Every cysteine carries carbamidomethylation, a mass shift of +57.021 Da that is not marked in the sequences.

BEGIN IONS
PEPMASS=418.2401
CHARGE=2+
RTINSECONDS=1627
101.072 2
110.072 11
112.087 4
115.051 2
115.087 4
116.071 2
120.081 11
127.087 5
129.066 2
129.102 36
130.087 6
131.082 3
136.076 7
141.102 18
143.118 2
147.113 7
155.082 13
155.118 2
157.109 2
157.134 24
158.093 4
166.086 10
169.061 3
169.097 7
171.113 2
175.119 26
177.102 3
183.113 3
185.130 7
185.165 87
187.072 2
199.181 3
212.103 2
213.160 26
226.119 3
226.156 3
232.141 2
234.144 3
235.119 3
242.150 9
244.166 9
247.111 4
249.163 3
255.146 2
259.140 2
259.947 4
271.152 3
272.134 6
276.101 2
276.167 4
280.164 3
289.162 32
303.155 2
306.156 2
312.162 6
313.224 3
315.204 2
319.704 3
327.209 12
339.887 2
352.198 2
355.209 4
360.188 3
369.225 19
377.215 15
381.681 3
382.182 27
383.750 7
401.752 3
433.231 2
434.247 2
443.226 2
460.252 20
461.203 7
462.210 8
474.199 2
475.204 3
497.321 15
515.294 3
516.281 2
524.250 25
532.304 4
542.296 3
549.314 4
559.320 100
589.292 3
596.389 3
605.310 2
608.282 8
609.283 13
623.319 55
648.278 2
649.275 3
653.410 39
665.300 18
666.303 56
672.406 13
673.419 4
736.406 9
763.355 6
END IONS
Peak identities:
175.119 → y1
276.167 → y2
377.215 → y3
524.250 → y4
623.319 → y5
312.162 → y5++
736.406 → y6
213.160 → b2
157.109 → y1-H2O
158.093 → y1-NH3
259.140 → y2-NH3
360.188 → y3-NH3
460.252 → y4-CH4SO
559.320 → y5-CH4SO
605.310 → y5-H2O
280.164 → y5-CH4SO++
303.155 → y5-H2O++
672.406 → y6-CH4SO
542.296 → b5-H2O
185.165 → a2
112.087 → imm(R-NH3)
Candidate sequences:
- VIVM(+15.99)TTR	0.99
Elemental formula: C35H66N10O11S | Calculated mass: 834.4633 Da | Cleavages seen: 6 of 6 | Neutral mass: 834.466 Da | Order taken from the database: none

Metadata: Material from Homo sapiens was analysed. Recorded for this sample: strain: VCaP; material: prostate cancer cell line. Proteins were proteolysed with trypsin. Instrument: Q Exactive Plus (fragmentation by HCD).